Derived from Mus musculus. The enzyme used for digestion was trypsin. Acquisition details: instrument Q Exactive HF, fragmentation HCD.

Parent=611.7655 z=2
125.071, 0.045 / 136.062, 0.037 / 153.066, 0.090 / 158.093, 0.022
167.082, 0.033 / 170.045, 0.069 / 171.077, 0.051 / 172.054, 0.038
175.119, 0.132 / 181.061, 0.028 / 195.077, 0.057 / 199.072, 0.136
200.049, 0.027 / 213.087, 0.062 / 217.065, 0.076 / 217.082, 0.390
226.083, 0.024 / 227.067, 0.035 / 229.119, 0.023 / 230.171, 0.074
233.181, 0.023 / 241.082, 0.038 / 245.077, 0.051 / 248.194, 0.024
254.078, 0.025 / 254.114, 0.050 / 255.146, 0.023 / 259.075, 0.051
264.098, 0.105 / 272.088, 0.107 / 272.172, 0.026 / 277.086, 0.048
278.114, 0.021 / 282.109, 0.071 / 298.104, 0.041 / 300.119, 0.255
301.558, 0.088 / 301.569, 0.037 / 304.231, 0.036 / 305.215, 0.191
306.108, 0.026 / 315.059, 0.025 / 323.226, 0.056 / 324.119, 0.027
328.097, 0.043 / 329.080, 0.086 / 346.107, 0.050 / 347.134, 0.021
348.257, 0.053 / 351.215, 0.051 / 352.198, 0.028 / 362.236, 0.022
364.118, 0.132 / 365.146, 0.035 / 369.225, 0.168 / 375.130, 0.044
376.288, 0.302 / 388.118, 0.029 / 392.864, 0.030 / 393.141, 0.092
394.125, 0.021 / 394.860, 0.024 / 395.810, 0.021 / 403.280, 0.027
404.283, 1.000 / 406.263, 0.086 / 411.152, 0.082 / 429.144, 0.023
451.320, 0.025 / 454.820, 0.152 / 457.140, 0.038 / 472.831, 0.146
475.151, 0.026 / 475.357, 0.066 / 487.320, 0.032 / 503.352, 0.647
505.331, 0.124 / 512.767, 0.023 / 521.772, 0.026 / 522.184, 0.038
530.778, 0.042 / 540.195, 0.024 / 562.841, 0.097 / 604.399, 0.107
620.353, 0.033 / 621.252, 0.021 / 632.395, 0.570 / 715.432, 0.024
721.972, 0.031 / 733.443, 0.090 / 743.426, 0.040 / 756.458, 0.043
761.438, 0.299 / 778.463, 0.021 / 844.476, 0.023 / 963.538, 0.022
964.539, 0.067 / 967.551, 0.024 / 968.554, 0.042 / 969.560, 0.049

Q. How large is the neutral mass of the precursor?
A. 1221.516 Da, from (m/z − 1.00728) × 2.

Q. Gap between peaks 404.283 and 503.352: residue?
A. Here the gap is 99.069, a match for valine (V) with its residue mass of 99.068.

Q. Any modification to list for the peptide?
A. Yes, the peptide is modified: a TMTpro tag on the N-terminus, oxidation on M5 and phosphorylation on S6.

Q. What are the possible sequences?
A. [+304.2071]-VVEEM[+15.9949]S[+79.9663]E (0.98)

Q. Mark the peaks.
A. 217.082 is y2-H3PO4; 229.119 is internal VE; 259.075 is internal EM[+15.9949]-H2O; 277.086 is internal EM[+15.9949]; 305.215 is cleaved tag; 315.059 is y2; 364.118 is y3-H3PO4; 376.288 is a1; 404.283 is b1; 475.357 is a2; 503.352 is b2; 604.399 is a3; 632.395 is b3; 733.443 is a4; 743.426 is b4-H2O; 761.438 is b4; 844.476 is b5-CH4SO

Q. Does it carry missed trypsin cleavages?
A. Count: 0.

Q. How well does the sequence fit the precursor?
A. Referenced to the computed m/z of 611.7653, the error is +0.3 ppm.

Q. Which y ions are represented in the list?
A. y2.

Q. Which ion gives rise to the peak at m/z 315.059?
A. mz=315.059; ion=y2; description=the last 2 residues (SE), charge 1+